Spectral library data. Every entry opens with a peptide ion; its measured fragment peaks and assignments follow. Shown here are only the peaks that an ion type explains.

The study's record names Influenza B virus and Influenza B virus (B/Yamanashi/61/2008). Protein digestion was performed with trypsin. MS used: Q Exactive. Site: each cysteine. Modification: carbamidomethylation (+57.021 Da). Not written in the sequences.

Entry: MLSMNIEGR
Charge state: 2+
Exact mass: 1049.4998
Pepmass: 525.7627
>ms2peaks
86.098 352 imm(L/I);
104.054 445 imm(M);
158.093 40 y1-NH3;
175.120 108 y1;
201.125 41 int LS;
217.138 1000 a2;
228.136 33 int NI;
232.141 146 y2;
245.133 221 b2;
314.155 59 b3-H2O;
332.165 57 b3;
333.123 39 int SMN;
361.186 97 y3;
474.269 67 y4;
588.313 213 y5;
719.353 133 y6;
806.387 673 y7;
919.470 104 y8
$$$$
Reliability: very high, 99%